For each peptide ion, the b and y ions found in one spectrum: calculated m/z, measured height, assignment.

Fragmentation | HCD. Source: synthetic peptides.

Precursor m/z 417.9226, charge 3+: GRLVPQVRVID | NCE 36
1) m/z: 134.045 | I: 200 [y1]
2) m/z: 214.130 | I: 360 [b2]
3) m/z: 247.129 | I: 30 [y2]
4) m/z: 262.171 | I: 60 [b5^2+]
5) m/z: 326.200 | I: 10 [b6^2+]
6) m/z: 327.214 | I: 410 [b3]
7) m/z: 413.743 | I: 20 [y7^2+]
8) m/z: 426.282 | I: 790 [b4]
9) m/z: 453.785 | I: 1000 [b8^2+]
10) m/z: 502.298 | I: 160 [y4]
11) m/z: 503.319 | I: 120 [b9^2+]
12) m/z: 523.335 | I: 10 [b5]
13) m/z: 601.367 | I: 350 [y5]
14) m/z: 651.394 | I: 130 [b6]
15) m/z: 729.425 | I: 150 [y6]
16) m/z: 750.462 | I: 40 [b7]
17) m/z: 826.478 | I: 80 [y7]

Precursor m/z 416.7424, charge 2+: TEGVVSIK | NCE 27
1) m/z: 147.113 | I: 80 [y1]
2) m/z: 231.098 | I: 430 [b2]
3) m/z: 260.197 | I: 60 [y2]
4) m/z: 288.119 | I: 70 [b3]
5) m/z: 347.229 | I: 200 [y3]
6) m/z: 387.187 | I: 20 [b4]
7) m/z: 446.297 | I: 160 [y4]
8) m/z: 545.366 | I: 50 [y5]
9) m/z: 602.387 | I: 1000 [y6]
10) m/z: 731.430 | I: 130 [y7]

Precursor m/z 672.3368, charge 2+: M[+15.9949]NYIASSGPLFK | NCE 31
1) m/z: 147.113 | I: 160 [y1]
2) m/z: 262.086 | I: 640 [b2]
3) m/z: 294.181 | I: 120 [y2]
4) m/z: 425.149 | I: 610 [b3]
5) m/z: 504.318 | I: 100 [y4]
6) m/z: 538.233 | I: 70 [b4]
7) m/z: 561.340 | I: 150 [y5]
8) m/z: 648.372 | I: 190 [y6]
9) m/z: 735.404 | I: 390 [y7]
10) m/z: 806.441 | I: 1000 [y8]
11) m/z: 919.525 | I: 580 [y9]
12) m/z: 1082.588 | I: 220 [y10]
13) m/z: 1196.631 | I: 30 [y11]

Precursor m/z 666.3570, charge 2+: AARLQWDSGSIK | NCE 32
1) m/z: 147.113 | I: 722 [y1]
2) m/z: 260.197 | I: 278 [y2]
3) m/z: 299.183 | I: 111 [b3]
4) m/z: 347.229 | I: 111 [y3]
5) m/z: 404.250 | I: 111 [y4]
6) m/z: 412.267 | I: 56 [b4]
7) m/z: 491.282 | I: 611 [y5]
8) m/z: 493.246 | I: 56 [b9^2+]
9) m/z: 536.762 | I: 56 [b10^2+]
10) m/z: 540.325 | I: 222 [b5]
11) m/z: 606.309 | I: 111 [y6]
12) m/z: 726.405 | I: 111 [b6]
13) m/z: 792.389 | I: 111 [y7]
14) m/z: 841.432 | I: 1000 [b7]
15) m/z: 928.464 | I: 111 [b8]
16) m/z: 985.485 | I: 278 [b9]
17) m/z: 1033.531 | I: 111 [y9]
18) m/z: 1072.517 | I: 833 [b10]
19) m/z: 1185.601 | I: 278 [b11]

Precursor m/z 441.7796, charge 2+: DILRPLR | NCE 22
1) m/z: 175.119 | I: 210 [y1]
2) m/z: 229.118 | I: 120 [b2]
3) m/z: 327.724 | I: 60 [y5^2+]
4) m/z: 342.202 | I: 10 [b3]
5) m/z: 384.266 | I: 1000 [y6^2+]
6) m/z: 385.256 | I: 130 [y3]
7) m/z: 498.303 | I: 70 [b4]
8) m/z: 708.440 | I: 170 [b6]

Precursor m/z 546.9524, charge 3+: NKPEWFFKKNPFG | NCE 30
1) m/z: 223.108 | I: 40 [y2]
2) m/z: 243.145 | I: 80 [b2]
3) m/z: 320.160 | I: 130 [y3]
4) m/z: 328.164 | I: 10 [b5^2+]
5) m/z: 345.700 | I: 10 [y6^2+]
6) m/z: 419.235 | I: 30 [y7^2+]
7) m/z: 434.203 | I: 30 [y4]
8) m/z: 469.241 | I: 30 [b4]
9) m/z: 492.769 | I: 20 [y8^2+]
10) m/z: 539.279 | I: 20 [b8^2+]
11) m/z: 562.298 | I: 50 [y5]
12) m/z: 585.808 | I: 140 [y9^2+]
13) m/z: 650.330 | I: 50 [y10^2+]
14) m/z: 655.320 | I: 50 [b5]
15) m/z: 660.348 | I: 30 [b10^2+]
16) m/z: 690.393 | I: 70 [y6]
17) m/z: 698.856 | I: 1000 [y11^2+]
18) m/z: 762.904 | I: 30 [y12^2+]
19) m/z: 802.388 | I: 30 [b6]
20) m/z: 837.462 | I: 90 [y7]
21) m/z: 984.530 | I: 40 [y8]
22) m/z: 1077.552 | I: 30 [b8]
23) m/z: 1170.609 | I: 30 [y9]

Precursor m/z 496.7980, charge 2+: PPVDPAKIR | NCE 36
1) m/z: 175.119 | I: 140 [y1]
2) m/z: 195.113 | I: 40 [b2]
3) m/z: 288.203 | I: 20 [y2]
4) m/z: 292.698 | I: 60 [y5^2+]
5) m/z: 294.181 | I: 20 [b3]
6) m/z: 350.211 | I: 50 [y6^2+]
7) m/z: 409.208 | I: 140 [b4]
8) m/z: 416.298 | I: 30 [y3]
9) m/z: 448.272 | I: 210 [y8^2+]
10) m/z: 487.335 | I: 20 [y4]
11) m/z: 584.388 | I: 1000 [y5]
12) m/z: 699.415 | I: 230 [y6]
13) m/z: 705.393 | I: 10 [b7]
14) m/z: 798.483 | I: 130 [y7]
15) m/z: 895.536 | I: 220 [y8]

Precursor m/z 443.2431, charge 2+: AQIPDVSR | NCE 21
1) m/z: 200.103 | I: 640 [b2]
2) m/z: 287.153 | I: 40 [y5^2+]
3) m/z: 313.187 | I: 210 [b3]
4) m/z: 343.695 | I: 70 [y6^2+]
5) m/z: 361.219 | I: 30 [y3]
6) m/z: 476.246 | I: 10 [y4]
7) m/z: 573.299 | I: 1000 [y5]
8) m/z: 686.383 | I: 320 [y6]

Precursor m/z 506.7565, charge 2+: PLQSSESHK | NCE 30
1) m/z: 147.113 | I: 290 [y1]
2) m/z: 211.144 | I: 660 [b2]
3) m/z: 284.172 | I: 130 [y2]
4) m/z: 339.203 | I: 310 [b3]
5) m/z: 371.204 | I: 130 [y3]
6) m/z: 401.688 | I: 70 [y7^2+]
7) m/z: 426.235 | I: 60 [b4]
8) m/z: 433.704 | I: 30 [b8^2+]
9) m/z: 458.230 | I: 170 [y8^2+]
10) m/z: 587.278 | I: 140 [y5]
11) m/z: 674.310 | I: 740 [y6]
12) m/z: 729.341 | I: 20 [b7]
13) m/z: 802.369 | I: 1000 [y7]
14) m/z: 915.453 | I: 550 [y8]

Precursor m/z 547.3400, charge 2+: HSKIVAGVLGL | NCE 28
1) m/z: 132.102 | I: 171 [y1]
2) m/z: 189.123 | I: 428 [y2]
3) m/z: 225.098 | I: 86 [b2]
4) m/z: 302.207 | I: 486 [y3]
5) m/z: 347.206 | I: 86 [b7^2+]
6) m/z: 396.740 | I: 857 [b8^2+]
7) m/z: 453.282 | I: 1000 [b9^2+]
8) m/z: 466.277 | I: 86 [b4]
9) m/z: 481.793 | I: 343 [b10^2+]
10) m/z: 529.334 | I: 57 [y6]
11) m/z: 565.346 | I: 200 [b5]
12) m/z: 636.383 | I: 143 [b6]
13) m/z: 693.404 | I: 143 [b7]
14) m/z: 792.473 | I: 943 [b8]
15) m/z: 869.582 | I: 57 [y9]
16) m/z: 905.557 | I: 257 [b9]
17) m/z: 956.614 | I: 86 [y10]
18) m/z: 962.578 | I: 114 [b10]

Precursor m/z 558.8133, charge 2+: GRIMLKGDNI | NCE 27
1) m/z: 246.145 | I: 500 [y2]
2) m/z: 436.245 | I: 750 [b8^2+]
3) m/z: 458.254 | I: 250 [b4]
4) m/z: 493.266 | I: 1000 [b9^2+]
5) m/z: 546.288 | I: 250 [y5]
6) m/z: 571.338 | I: 750 [b5]
7) m/z: 699.433 | I: 1000 [b6]
8) m/z: 871.482 | I: 750 [b8]

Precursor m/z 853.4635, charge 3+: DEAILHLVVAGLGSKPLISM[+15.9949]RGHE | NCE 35
1) m/z: 148.060 | I: 160 [y1]
2) m/z: 245.077 | I: 600 [b2]
3) m/z: 285.119 | I: 50 [y2]
4) m/z: 316.114 | I: 1000 [b3]
5) m/z: 342.141 | I: 40 [y3]
6) m/z: 423.200 | I: 20 [y7^2+]
7) m/z: 429.198 | I: 400 [b4]
8) m/z: 498.242 | I: 20 [y4]
9) m/z: 528.269 | I: 290 [y9^2+]
10) m/z: 531.303 | I: 20 [b10^2+]
11) m/z: 542.282 | I: 120 [b5]
12) m/z: 592.316 | I: 60 [y10^2+]
13) m/z: 635.832 | I: 40 [y11^2+]
14) m/z: 645.277 | I: 20 [y5]
15) m/z: 664.343 | I: 50 [y12^2+]
16) m/z: 679.341 | I: 310 [b6]
17) m/z: 720.885 | I: 20 [y13^2+]
18) m/z: 732.309 | I: 180 [y6]
19) m/z: 749.396 | I: 70 [y14^2+]
20) m/z: 752.430 | I: 20 [b15^2+]
21) m/z: 784.914 | I: 100 [y15^2+]
22) m/z: 792.425 | I: 290 [b7]
23) m/z: 834.448 | I: 120 [y16^2+]
24) m/z: 845.393 | I: 110 [y7]
25) m/z: 883.983 | I: 170 [y17^2+]
26) m/z: 891.493 | I: 240 [b8]
27) m/z: 940.525 | I: 140 [y18^2+]
28) m/z: 958.477 | I: 40 [y8]
29) m/z: 990.562 | I: 140 [b9]
30) m/z: 1009.054 | I: 190 [y19^2+]
31) m/z: 1055.530 | I: 530 [y9]
32) m/z: 1061.599 | I: 90 [b10]
33) m/z: 1065.596 | I: 100 [y20^2+]
34) m/z: 1118.620 | I: 110 [b11]
35) m/z: 1231.704 | I: 40 [b12]
36) m/z: 1288.726 | I: 30 [b13]
37) m/z: 1327.679 | I: 30 [y12]
38) m/z: 1375.758 | I: 30 [b14]

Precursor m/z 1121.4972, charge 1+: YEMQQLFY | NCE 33
1) m/z: 182.081 | I: 30 [y1]
2) m/z: 293.113 | I: 1000 [b2]
3) m/z: 329.150 | I: 130 [y2]
4) m/z: 424.154 | I: 270 [b3]
5) m/z: 552.212 | I: 300 [b4]
6) m/z: 570.292 | I: 20 [y4]
7) m/z: 680.271 | I: 270 [b5]
8) m/z: 793.355 | I: 120 [b6]
9) m/z: 940.423 | I: 20 [b7]

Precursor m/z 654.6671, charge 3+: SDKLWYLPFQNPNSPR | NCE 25
1) m/z: 175.119 | I: 10 [y1]
2) m/z: 272.172 | I: 40 [y2]
3) m/z: 285.653 | I: 190 [y5^2+]
4) m/z: 331.161 | I: 20 [b3]
5) m/z: 342.675 | I: 70 [y6^2+]
6) m/z: 359.204 | I: 50 [y3]
7) m/z: 397.198 | I: 20 [b6^2+]
8) m/z: 406.704 | I: 50 [y7^2+]
9) m/z: 444.245 | I: 70 [b4]
10) m/z: 453.740 | I: 100 [b7^2+]
11) m/z: 473.247 | I: 40 [y4]
12) m/z: 502.266 | I: 100 [b8^2+]
13) m/z: 528.765 | I: 1000 [y9^2+]
14) m/z: 570.299 | I: 660 [y5]
15) m/z: 585.307 | I: 210 [y10^2+]
16) m/z: 630.325 | I: 150 [b5]
17) m/z: 639.830 | I: 40 [b10^2+]
18) m/z: 666.838 | I: 20 [y11^2+]
19) m/z: 684.342 | I: 460 [y6]
20) m/z: 696.851 | I: 50 [b11^2+]
21) m/z: 759.878 | I: 20 [y12^2+]
22) m/z: 793.388 | I: 440 [b6]
23) m/z: 812.401 | I: 280 [y7]
24) m/z: 894.441 | I: 70 [b15^2+]
25) m/z: 906.472 | I: 710 [b7]
26) m/z: 959.469 | I: 120 [y8]
27) m/z: 1056.522 | I: 340 [y9]
28) m/z: 1150.593 | I: 50 [b9]
29) m/z: 1278.652 | I: 20 [b10]
30) m/z: 1392.695 | I: 20 [b11]